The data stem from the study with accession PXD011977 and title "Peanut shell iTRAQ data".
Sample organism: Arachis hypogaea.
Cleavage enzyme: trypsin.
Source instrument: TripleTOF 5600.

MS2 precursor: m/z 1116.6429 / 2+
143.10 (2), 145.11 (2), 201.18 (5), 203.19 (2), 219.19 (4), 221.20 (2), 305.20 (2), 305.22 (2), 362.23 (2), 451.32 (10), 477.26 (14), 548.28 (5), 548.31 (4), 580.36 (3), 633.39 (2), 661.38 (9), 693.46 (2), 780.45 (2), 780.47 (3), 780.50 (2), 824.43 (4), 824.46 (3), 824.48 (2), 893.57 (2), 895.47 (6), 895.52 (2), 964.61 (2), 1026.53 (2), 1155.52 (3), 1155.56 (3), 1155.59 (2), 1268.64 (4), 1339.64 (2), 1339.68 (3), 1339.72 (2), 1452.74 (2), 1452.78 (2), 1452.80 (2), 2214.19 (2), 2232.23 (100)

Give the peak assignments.
362.23 -> b1, 451.32 -> y1, 477.26 -> b2, 548.31 -> b3, 580.36 -> y2, 633.39 -> a4, 661.38 -> b4, 693.46 -> y3, 780.47 -> y4, 824.46 -> b5, 893.57 -> y5, 895.47 -> b6, 964.61 -> y6, 1026.53 -> b7, 1155.56 -> b8, 1268.64 -> b9, 1339.68 -> b10, 1452.78 -> b11, 2232.23 -> prec

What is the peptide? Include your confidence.
  [+304.2054]-GDALYAMELALSLEK[+304.2054] (99%)

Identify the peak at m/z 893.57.
The ion y5 gives the peak at m/z 893.57; it corresponds to the last 5 residues (LSLEK), charge 1+.

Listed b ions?
b1, b2, b3, b4, b5, b6, b7, b8, b9, b10 and b11.

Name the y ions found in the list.
y1, y2, y3, y4, y5 and y6.